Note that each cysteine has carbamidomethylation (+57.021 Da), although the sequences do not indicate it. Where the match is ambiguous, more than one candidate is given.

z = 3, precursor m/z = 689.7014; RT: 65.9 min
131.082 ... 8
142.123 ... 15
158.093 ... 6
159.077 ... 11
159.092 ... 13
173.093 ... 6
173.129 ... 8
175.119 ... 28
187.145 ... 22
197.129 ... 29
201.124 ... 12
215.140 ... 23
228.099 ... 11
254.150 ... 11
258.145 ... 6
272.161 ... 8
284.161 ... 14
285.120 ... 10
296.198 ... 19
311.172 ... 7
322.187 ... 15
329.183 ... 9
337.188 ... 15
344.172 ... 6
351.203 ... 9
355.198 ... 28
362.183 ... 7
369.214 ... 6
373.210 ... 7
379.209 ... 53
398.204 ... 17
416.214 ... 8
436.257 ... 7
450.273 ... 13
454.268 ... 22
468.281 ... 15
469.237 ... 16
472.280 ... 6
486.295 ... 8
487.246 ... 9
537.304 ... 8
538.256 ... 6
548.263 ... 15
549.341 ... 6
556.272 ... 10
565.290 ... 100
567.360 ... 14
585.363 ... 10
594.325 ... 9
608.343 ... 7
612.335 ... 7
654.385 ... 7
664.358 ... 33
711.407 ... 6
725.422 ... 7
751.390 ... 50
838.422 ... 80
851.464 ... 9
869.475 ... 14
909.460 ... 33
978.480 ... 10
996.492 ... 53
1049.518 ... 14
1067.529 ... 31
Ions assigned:
131.082 → int SA-CO
158.093 → y(1)-NH3
159.077 → int SA
159.092 → immonium W
173.093 → int TA
173.129 → int TV-CO
175.119 → y(1)
187.145 → a(2)
197.129 → b(2)-H2O
201.124 → int TV
215.140 → b(2)
254.150 → int VTA-H2O
258.145 → int AVS
272.161 → int VTA
296.198 → b(3)-H2O
322.187 → y(2)
329.183 → int AVSA
362.183 → y(3)-NH3
373.210 → int TVTA
379.209 → y(3)
468.281 → b(5)-H2O
486.295 → b(5)
548.263 → y(4)-NH3
565.290 → y(4)
585.363 → b(6)
654.385 → b(7)-H2O
664.358 → y(5)
725.422 → b(8)-H2O
751.390 → y(6)
838.422 → y(7)
869.475 → b(10)-H2O
909.460 → y(8)
978.480 → y(9)-H2O
996.492 → y(9)
1049.518 → y(10)-H2O
1067.529 → y(10)
Hits:
1. ITVTAVSASGLASASSVWGFR [high]
Modifications: none | Bonds covered: 13 of 20 | From protein: Interleukin-27 receptor subunit alpha (IL27RA, Q6UWB1) | Location: 391-411 | Organism: Homo sapiens | Observed mass: 2066.082 Da

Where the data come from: Species: Homo sapiens. Enzyme: trypsin. Fragmentation | HCD.